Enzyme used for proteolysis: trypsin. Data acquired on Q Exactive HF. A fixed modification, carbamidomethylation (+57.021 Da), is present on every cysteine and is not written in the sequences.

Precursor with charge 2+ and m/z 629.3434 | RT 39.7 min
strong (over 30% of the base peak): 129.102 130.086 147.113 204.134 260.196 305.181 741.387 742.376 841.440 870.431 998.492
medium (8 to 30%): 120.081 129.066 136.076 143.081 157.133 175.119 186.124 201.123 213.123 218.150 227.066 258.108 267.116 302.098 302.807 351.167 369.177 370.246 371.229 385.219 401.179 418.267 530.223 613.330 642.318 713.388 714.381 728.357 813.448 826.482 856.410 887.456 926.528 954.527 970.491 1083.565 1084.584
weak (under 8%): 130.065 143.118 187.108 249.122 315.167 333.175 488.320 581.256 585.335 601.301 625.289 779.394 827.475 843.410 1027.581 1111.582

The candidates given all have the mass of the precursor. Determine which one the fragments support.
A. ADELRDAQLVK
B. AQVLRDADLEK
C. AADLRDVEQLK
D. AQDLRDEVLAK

AADLRDVEQLK, listed as C.

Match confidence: 0.99
Ions assigned: 129.10 y1-H2O, 130.09 y1-NH3, 143.08 b2, 147.11 y1, 258.11 b3, 260.20 y2, 370.25 y3-H2O, 371.23 y3-NH3, 385.22 internal DLR, 625.29 b6-NH3, 642.32 b6, 713.39 y6-H2O, 741.39 b7, 870.43 b8, 970.49 a9, 998.49 b9, 1111.58 b10
Probably mixed in: REDEVIVLTGK/2 at m/z 629.85, with 204.13 y2, 305.18 y3, 401.18 b3, 418.27 y4, 530.22 b4, 742.38 b6, 841.44 b7, 954.53 b8